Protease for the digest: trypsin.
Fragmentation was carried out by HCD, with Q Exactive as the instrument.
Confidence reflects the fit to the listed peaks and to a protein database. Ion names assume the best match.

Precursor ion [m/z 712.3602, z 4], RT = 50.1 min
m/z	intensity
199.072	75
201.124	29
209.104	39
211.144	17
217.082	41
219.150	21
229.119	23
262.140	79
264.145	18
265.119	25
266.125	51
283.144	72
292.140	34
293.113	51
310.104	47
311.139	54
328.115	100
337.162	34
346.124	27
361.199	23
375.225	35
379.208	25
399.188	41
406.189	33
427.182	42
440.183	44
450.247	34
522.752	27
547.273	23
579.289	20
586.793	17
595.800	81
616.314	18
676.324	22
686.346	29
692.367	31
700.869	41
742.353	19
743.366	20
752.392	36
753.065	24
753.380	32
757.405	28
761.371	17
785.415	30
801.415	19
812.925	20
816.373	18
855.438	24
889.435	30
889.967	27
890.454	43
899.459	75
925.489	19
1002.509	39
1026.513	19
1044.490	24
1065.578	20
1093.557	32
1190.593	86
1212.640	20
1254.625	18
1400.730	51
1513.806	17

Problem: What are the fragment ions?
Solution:
y2: 262.140
y3: 375.225
y6: 686.346
y7: 785.415
y8: 899.459
y9^2: 547.273
y10: 1190.593
y10^2: 595.800
y12: 1400.730
y12^2: 700.869
y13: 1513.806
y13^2: 757.405
y15^2: 889.967
y16^2: 925.489
y19^3: 752.392
y20^3: 801.415
b2: 217.082
b3: 346.124
y10-18^2: 586.793
y14-17^2: 812.925
b2-18: 199.072
b3-18: 328.115
b4-18: 427.182
internal EV-28: 201.124
internal AH: 209.104
internal LP: 211.144
internal EV: 229.119
internal PH[Carbamidomethyl]-28: 264.145
internal YE-28: 265.119
internal HQ: 266.125
internal FY-28: 283.144
internal PH[Carbamidomethyl]: 292.140
internal YE: 293.113
internal FY: 311.139
internal AHQ: 337.162
internal HQL: 379.208
internal FYE: 440.183
internal LAHQ: 450.247

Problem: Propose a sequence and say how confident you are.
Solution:
* ESEVFYELAHQLPLPH[Carbamidomethyl]NVSSHLDK - 90%

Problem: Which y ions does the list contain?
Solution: y2, y3, y6, y7, y8, y9, y10, y12, y13, y15, y16, y19 and y20.